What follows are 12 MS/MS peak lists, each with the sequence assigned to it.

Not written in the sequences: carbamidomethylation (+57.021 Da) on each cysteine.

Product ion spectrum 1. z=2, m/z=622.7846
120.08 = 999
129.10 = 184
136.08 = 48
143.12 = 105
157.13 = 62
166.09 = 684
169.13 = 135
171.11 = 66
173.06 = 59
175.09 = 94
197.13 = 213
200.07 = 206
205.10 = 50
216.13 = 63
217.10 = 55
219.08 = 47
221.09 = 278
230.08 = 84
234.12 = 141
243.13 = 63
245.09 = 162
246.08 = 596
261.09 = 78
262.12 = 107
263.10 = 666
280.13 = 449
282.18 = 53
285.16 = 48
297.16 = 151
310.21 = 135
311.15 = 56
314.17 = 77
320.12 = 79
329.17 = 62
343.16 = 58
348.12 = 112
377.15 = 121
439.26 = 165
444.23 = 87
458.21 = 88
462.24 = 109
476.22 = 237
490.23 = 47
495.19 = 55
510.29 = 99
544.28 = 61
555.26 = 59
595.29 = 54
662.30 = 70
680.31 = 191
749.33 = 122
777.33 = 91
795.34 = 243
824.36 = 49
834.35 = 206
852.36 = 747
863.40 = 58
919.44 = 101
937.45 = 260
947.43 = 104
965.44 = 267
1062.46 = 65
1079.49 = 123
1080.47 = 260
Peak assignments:
166.09 y1 +F
280.13 y2 +N
216.13 b2 +KS
476.22 b4 +ME
680.31 b6 +FG
795.34 b7 +D
852.36 b8 +G
965.44 b9 +I
1079.49 b10 +N
262.12 y2-18
263.10 y2-17
329.17 b3-18
458.21 b4-18
662.30 b6-18
777.33 b7-18
834.35 b8-18
947.43 b9-18
1062.46 b10-17
937.45 a9
143.12 internal-GI-28
171.11 internal-GI
173.06 internal-GD
205.10 internal-FG
219.08 internal-SM
230.08 internal-GDG
261.09 internal-ME
285.16 internal-GIN
320.12 internal-FGD
343.16 internal-GDGI
348.12 internal-SME
377.15 internal-FGDG
495.19 internal-SMEF
120.08 imm F
Top hit: KSMEFGDGINF
P(correct): 99%

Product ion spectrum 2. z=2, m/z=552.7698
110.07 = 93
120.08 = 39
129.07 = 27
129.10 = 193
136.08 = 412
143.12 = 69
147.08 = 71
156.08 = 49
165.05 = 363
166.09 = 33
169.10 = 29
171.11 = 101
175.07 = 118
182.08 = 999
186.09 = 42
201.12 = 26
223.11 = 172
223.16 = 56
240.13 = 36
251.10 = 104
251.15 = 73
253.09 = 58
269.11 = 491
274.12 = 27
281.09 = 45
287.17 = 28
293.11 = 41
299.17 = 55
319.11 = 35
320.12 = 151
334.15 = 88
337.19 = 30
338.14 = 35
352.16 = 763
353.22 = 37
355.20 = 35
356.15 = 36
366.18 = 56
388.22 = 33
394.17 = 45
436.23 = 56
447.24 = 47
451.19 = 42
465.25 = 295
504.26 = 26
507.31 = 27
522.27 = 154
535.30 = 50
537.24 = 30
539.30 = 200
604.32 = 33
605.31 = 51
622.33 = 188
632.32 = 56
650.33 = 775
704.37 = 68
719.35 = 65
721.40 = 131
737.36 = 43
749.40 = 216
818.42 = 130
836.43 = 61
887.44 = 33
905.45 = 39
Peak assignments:
182.08 y1 +Y
269.11 y2 +S
356.15 y3 +S
352.16 b3 +VDH
465.25 b4 +I
522.27 b5 +G
650.33 b6 +Q
749.40 b7 +V
836.43 b8 +S
251.10 y2-18
338.14 y3-18
334.15 b3-18
447.24 b4-18
504.26 b5-18
632.32 b6-18
818.42 b8-18
905.45 b9-18
622.33 a6
721.40 a7
143.12 internal-IG-28
147.08 internal-SS-28
171.11 internal-IG
175.07 internal-SS
186.09 internal-GQ
223.16 internal-HI-28
251.15 internal-HI
253.09 internal-DH
299.17 internal-IGQ
366.18 internal-DHI
436.23 internal-HIGQ
110.07 imm H
136.08 imm Y
Top hit: VDHIGQVSSY
P(correct): 99%

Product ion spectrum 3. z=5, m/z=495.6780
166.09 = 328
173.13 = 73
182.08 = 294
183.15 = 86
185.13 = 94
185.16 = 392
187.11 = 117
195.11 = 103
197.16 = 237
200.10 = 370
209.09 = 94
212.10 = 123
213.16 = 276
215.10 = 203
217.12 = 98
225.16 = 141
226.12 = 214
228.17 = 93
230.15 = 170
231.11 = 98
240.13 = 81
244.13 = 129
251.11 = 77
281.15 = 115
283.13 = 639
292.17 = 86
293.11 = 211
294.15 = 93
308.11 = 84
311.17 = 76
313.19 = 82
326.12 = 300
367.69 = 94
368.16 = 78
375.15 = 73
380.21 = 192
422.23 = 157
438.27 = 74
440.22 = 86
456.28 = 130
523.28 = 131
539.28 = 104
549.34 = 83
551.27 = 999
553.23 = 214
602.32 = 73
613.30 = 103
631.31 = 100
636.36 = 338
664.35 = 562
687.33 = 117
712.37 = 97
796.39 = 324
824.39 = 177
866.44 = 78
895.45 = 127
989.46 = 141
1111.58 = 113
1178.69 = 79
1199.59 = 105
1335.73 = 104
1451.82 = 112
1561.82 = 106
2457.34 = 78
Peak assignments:
166.09 y1 +F
294.15 y2 +Q
523.28 y4 +TK
796.39 y7 +GSE
895.45 y8 +V
1561.82 y14
456.28 b4
1451.82 b13
225.16 b2-17
438.27 b4-18
1335.73 b12-17
Top hit: KIVDKSNKPNVEVKVGSETKQF
P(correct): 90%

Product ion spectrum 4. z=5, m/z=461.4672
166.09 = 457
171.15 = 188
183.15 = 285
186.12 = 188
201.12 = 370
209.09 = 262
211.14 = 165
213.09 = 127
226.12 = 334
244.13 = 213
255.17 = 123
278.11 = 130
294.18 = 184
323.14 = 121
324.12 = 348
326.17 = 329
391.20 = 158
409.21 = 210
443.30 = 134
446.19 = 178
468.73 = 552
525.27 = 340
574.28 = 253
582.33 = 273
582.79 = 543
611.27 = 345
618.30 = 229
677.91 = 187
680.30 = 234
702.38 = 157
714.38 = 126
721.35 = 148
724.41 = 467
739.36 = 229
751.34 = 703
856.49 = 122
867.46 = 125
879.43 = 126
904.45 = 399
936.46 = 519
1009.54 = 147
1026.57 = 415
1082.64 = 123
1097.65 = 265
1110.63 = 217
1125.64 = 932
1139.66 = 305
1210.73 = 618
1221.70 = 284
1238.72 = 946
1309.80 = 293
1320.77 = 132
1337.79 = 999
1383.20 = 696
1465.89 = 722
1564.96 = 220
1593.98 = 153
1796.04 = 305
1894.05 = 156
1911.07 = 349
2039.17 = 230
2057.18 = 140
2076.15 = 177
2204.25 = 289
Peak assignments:
166.09 y1 +F
294.18 y2 +K
409.21 y3 +D
611.27 y5 +SD
739.36 y6 +K
867.46 y7 +K
2076.15 y17
2204.25 y18 +K
1125.64 b9
1238.72 b10 +I
1337.79 b11 +V
1564.96 b13 +VK
391.20 y3-18
721.35 y6-18
211.14 b2-17
1221.70 b10-17
1320.77 b11-17
1097.65 a9
1210.73 a10
1309.80 a11
443.30 internal-VKKS
446.19 internal-KSDD
Top hit: VKVVRREEEIVVKKSDDKF
P(correct): 99%

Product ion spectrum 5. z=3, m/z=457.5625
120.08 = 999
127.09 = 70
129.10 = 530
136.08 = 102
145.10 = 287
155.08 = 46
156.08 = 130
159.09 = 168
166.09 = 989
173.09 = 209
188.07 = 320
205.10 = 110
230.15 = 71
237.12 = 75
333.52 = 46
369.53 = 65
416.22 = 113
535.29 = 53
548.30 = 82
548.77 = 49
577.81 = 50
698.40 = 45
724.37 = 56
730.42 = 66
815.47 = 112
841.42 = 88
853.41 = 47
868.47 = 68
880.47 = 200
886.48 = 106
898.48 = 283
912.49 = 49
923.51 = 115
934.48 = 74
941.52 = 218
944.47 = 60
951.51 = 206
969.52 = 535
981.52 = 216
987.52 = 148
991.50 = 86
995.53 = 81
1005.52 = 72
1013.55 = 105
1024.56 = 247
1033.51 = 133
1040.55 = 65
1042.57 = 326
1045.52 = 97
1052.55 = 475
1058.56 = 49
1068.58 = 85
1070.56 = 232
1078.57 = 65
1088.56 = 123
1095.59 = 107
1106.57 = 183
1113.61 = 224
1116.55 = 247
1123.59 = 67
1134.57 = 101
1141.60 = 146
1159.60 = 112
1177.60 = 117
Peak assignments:
166.09 y1 +F
237.12 y2 +A
173.09 b2 +AT
416.22 b4 +KD
886.48 b8
1033.51 b9 +M[+15.9949]
1134.57 b10 +T
155.08 b2-18
868.47 b8-18
969.52 b9-64
1070.56 b10-64
1116.55 b10-18
1141.60 b11-64
145.10 a2
1005.52 a9
1106.57 a10
120.08 imm F
Top hit: ATKDRKEGM[+15.9949]TAF
P(correct): 99%

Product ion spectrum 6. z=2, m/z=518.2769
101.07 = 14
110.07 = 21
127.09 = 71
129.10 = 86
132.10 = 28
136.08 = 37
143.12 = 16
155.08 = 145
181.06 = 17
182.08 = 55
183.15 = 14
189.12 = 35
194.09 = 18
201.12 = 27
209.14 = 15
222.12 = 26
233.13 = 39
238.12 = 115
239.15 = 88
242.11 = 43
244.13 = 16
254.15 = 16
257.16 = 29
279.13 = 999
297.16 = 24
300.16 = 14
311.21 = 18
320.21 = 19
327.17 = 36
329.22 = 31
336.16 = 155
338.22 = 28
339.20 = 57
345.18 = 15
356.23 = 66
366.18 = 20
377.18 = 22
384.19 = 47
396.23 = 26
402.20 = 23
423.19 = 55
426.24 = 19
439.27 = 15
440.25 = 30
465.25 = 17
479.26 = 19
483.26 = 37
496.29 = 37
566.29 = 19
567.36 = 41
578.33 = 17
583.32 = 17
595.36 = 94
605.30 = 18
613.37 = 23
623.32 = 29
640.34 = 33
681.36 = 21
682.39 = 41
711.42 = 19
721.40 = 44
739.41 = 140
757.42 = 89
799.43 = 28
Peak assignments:
182.08 y1 +Y
279.13 y2 +P
336.16 y3 +G
423.19 y4 +S
257.16 b2 +QK
356.23 b3 +V
613.37 b6 +TGV
757.42 b8 +SG
239.15 b2-18
338.22 b3-18
339.20 b3-17
439.27 b4-18
440.25 b4-17
496.29 b5-18
595.36 b6-18
682.39 b7-18
739.41 b8-18
101.07 a1
127.09 internal-GP-28
155.08 internal-GP
201.12 internal-VT
242.11 internal-SGP
244.13 internal-GVS
311.21 internal-KVT-18
329.22 internal-KVT
345.18 internal-TGVS
136.08 imm Y
Top hit: QKVTGVSGPY
P(correct): 99%

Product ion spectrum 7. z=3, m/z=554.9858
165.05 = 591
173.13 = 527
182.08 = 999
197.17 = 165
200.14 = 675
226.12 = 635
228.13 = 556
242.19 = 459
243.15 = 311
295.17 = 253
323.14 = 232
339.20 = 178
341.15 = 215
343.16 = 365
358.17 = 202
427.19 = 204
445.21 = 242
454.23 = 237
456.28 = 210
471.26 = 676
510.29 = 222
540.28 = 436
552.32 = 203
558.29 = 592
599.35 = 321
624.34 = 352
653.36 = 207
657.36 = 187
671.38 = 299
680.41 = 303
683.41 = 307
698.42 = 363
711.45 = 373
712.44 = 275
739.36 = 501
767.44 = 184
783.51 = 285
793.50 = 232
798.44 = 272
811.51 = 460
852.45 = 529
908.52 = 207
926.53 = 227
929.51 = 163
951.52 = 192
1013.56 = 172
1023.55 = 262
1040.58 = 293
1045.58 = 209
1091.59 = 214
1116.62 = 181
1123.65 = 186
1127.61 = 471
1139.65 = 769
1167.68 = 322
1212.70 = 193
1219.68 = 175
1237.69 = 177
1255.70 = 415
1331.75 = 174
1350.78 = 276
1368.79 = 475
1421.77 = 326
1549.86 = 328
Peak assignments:
182.08 y1 +Y
295.17 y2 +I
510.29 y4 +KS
624.34 y5 +N
739.36 y6 +D
852.45 y7 +I
951.52 y8 +V
1421.77 y12
1549.86 y13 +K
242.19 b2 +IK
712.44 b6
811.51 b7 +V
1368.79 b12
339.20 b3-17
793.50 b7-18
1350.78 b12-18
783.51 a7
343.16 internal-NLD
358.17 internal-DNK
445.21 internal-DNKS
456.28 internal-LDKV
471.26 internal-KNLD
Top hit: IKNLDKVIDNKSIY
P(correct): 95%

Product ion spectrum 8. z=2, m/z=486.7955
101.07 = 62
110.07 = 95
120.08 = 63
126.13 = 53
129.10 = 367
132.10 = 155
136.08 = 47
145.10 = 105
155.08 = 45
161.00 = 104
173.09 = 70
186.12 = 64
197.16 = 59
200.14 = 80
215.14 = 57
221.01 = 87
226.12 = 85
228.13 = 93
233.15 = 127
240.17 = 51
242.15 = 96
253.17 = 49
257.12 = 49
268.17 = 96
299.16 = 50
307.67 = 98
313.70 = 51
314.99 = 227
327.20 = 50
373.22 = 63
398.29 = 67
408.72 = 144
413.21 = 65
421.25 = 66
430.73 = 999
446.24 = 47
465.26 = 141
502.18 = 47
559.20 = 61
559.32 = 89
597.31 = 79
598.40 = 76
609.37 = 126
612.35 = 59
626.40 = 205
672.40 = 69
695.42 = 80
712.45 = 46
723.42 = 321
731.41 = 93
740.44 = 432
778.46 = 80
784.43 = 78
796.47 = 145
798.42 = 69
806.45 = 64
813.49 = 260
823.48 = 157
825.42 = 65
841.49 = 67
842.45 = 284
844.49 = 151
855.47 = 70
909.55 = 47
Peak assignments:
132.10 y1 +L
233.15 y2 +T
731.41 y6
844.49 y7 +L
398.29 b3 +KLR
626.40 b5 +VE
313.70 b5^2
740.44 b6 +N
841.49 b7 +T
421.25 b7^2
215.14 y2-18
609.37 b5-17
723.42 b6-17
823.48 b7-18
598.40 a5
712.45 a6
813.49 a7
Top hit: KLRVENTL
P(correct): 99%

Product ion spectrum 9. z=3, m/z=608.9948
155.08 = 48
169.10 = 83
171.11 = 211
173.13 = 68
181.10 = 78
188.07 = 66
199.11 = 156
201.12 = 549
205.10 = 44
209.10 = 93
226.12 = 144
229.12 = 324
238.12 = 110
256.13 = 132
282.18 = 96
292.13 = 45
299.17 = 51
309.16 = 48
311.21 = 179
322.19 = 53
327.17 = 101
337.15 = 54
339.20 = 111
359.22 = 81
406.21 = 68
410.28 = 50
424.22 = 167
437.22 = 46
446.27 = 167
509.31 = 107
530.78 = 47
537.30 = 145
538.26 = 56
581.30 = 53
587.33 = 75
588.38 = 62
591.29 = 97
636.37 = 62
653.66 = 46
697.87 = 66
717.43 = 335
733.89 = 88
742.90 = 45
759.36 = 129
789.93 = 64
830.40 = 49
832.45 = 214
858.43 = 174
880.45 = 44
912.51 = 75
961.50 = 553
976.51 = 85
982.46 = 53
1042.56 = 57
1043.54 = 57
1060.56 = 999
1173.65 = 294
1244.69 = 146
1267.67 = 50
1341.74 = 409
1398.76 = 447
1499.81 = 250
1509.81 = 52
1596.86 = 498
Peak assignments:
588.38 y5
717.43 y6 +E
359.22 y6^2
832.45 y7 +D
961.50 y8 +E
1060.56 y9 +V
530.78 y9^2
1173.65 y10 +I
587.33 y10^2
1244.69 y11 +A
1341.74 y12 +P
1398.76 y13 +G
1499.81 y14 +T
1596.86 y15 +P
229.12 b2 +VE
1042.56 y9-18
1043.54 y9-17
789.93 y15-18^2
201.12 a2
155.08 internal-GP
169.10 internal-PA
171.11 internal-PT-28
181.10 internal-PT-18
199.11 internal-PT
226.12 internal-GPA
238.12 internal-PTG-18
256.13 internal-PTG
282.18 internal-PAI
327.17 internal-TGPA
339.20 internal-GPAI
424.22 internal-PTGPA
537.30 internal-PTGPAI
Top hit: VEPTGPAIVEDERTKAL
P(correct): 99%

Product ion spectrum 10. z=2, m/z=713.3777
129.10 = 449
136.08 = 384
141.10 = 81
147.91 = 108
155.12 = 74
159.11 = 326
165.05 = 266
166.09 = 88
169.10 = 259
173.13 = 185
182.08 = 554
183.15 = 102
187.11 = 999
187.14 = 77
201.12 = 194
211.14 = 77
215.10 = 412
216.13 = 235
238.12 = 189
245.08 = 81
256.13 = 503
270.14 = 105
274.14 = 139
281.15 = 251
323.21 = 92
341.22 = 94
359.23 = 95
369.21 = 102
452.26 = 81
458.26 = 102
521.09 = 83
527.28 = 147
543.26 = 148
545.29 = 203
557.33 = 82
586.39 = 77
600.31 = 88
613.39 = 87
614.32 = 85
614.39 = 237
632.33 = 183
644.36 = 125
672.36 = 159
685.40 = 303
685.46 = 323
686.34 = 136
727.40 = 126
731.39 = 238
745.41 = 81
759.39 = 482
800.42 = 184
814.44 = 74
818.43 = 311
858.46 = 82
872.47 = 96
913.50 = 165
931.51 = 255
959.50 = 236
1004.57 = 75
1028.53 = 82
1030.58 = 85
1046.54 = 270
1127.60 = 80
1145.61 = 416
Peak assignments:
182.08 y1 +Y
281.15 y2 +V
187.11 b2 +VS
274.14 b3 +S
731.39 b7
818.43 b8 +S
931.51 b9 +I
1030.58 b10 +V
1145.61 b11 +D
169.10 b2-18
256.13 b3-18
369.21 b4-18
800.42 b8-18
913.50 b9-18
1127.60 b11-18
159.11 a2
173.13 internal-SI-28
201.12 internal-SI
215.10 internal-VD
216.13 internal-SK
458.26 internal-ISKE
136.08 imm Y
Top hit: VSSISKESIVDVY
P(correct): 99%

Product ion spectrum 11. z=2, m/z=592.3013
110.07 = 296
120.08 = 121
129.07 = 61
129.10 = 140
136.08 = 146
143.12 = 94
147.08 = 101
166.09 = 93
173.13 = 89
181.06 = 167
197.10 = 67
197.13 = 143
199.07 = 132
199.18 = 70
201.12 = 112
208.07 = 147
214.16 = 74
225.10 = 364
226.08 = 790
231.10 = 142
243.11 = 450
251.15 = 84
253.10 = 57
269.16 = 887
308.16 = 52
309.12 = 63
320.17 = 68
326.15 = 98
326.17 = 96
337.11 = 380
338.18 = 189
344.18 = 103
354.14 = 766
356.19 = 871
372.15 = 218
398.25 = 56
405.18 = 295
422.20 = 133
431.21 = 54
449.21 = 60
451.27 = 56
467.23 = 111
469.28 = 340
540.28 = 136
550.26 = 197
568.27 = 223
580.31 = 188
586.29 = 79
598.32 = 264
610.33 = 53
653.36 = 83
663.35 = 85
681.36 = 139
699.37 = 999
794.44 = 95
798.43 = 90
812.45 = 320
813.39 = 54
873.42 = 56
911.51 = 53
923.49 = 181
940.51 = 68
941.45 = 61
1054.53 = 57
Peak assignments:
269.16 y2 +HL
356.19 y3 +S
469.28 y4 +I
598.32 y5 +E
699.37 y6 +T
812.45 y7 +L
940.51 y8 +Q
372.15 b3 +ENQ
586.29 b5 +LT
251.15 y2-18
338.18 y3-18
451.27 y4-18
580.31 y5-18
681.36 y6-18
794.44 y7-18
923.49 y8-17
226.08 b2-18
354.14 b3-18
467.23 b4-18
568.27 b5-18
173.13 internal-IS-28
197.10 internal-SH-28
201.12 internal-IS
225.10 internal-SH
231.10 internal-TE
243.11 internal-NQ
326.17 internal-LTE-18
344.18 internal-LTE
431.21 internal-TEIS
110.07 imm H
Top hit: ENQLTEISHL
P(correct): 99%

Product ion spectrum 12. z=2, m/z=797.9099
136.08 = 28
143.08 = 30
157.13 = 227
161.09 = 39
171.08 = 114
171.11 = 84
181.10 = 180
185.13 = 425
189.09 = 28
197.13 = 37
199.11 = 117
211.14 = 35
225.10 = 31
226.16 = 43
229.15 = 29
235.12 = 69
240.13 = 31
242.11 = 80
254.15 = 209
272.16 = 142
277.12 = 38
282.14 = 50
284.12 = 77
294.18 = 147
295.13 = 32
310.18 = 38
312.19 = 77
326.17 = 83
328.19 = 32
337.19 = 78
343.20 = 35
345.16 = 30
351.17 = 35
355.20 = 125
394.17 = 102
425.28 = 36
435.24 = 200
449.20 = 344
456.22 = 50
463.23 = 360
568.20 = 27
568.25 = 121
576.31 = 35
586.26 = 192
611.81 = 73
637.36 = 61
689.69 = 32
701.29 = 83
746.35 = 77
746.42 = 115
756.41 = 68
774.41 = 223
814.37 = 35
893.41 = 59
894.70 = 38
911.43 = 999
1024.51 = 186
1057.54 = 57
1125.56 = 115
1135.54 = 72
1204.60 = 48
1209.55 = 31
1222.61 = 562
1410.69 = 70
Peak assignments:
295.13 y2 +EF
449.20 y4 +PG
586.26 y5 +H
701.29 y6 +D
814.37 y7 +L
911.43 y8 +P
456.22 y8^2
1024.51 y9 +L
1125.56 y10 +T
1222.61 y11 +P
611.81 y11^2
1410.69 y13 +ST
185.13 b2 +IA
272.16 b3 +S
277.12 y2-18
568.25 y5-18
893.41 y8-18
1204.60 y11-18
254.15 b3-18
355.20 b4-18
157.13 a2
161.09 internal-ST-28
171.08 internal-ST-18
171.11 internal-TP-28
181.10 internal-TP-18
189.09 internal-ST
199.11 internal-TP
211.14 internal-LP
235.12 internal-HP
284.12 internal-PGE
294.18 internal-PTL-18
312.19 internal-PTL
326.17 internal-PLD
425.28 internal-TLPL
463.23 internal-PLDH
637.36 internal-PTLPLD
Top hit: IASTPTLPLDHPGEF
P(correct): 99%

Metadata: Taxonomy: Caenorhabditis elegans. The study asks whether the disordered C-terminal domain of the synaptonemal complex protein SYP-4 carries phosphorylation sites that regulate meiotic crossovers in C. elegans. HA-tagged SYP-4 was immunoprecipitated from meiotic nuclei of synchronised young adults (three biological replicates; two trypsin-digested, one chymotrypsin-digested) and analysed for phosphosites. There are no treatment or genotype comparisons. The proteins underwent chymotrypsin digestion.